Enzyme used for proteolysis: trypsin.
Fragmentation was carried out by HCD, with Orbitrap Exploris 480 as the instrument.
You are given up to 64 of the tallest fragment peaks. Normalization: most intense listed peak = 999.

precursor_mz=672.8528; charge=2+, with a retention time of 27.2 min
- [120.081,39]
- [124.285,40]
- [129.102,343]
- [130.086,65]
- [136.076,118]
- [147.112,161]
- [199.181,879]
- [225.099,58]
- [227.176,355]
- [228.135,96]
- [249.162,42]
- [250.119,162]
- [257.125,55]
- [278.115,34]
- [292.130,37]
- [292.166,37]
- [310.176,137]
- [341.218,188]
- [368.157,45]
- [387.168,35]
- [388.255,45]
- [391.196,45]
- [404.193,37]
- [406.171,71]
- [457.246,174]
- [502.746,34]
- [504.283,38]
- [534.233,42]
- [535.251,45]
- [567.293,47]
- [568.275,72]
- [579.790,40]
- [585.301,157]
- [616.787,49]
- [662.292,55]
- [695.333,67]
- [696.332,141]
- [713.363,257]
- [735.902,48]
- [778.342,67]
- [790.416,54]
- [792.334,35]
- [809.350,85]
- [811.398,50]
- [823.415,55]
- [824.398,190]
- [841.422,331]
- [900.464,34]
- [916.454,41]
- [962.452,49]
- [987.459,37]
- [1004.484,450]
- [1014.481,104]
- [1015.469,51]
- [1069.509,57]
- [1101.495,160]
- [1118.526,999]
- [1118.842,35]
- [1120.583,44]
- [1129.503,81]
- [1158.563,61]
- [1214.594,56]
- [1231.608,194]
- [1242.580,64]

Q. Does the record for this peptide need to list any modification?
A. None to report.

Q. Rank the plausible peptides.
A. ILNYQQQFYK (0.99)

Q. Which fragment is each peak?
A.
  120.081 Imm-F
  129.102 y1-H2O
  130.086 y1-NH3
  136.076 Imm-Y
  147.112 y1
  199.181 a2
  227.176 b2
  228.135 internal LN
  250.119 internal NY-CO
  257.125 internal QQ
  278.115 internal NY
  292.130 internal YQ
  292.166 y2-H2O
  310.176 y2
  341.218 b3
  391.196 internal LNY
  404.193 internal QQF
  406.171 internal NYQ
  457.246 y3
  502.746 y7^2+
  504.283 b4
  534.233 internal NYQQ
  567.293 y4-H2O
  568.275 y4-NH3
  585.301 y4
  696.332 y5-NH3
  713.363 y5
  824.398 y6-NH3
  841.422 y6
  987.459 y7-NH3
  1004.484 y7
  1101.495 y8-NH3
  1118.526 y8
  1214.594 y9-NH3
  1231.608 y9

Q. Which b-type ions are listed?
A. b2, b3 and b4.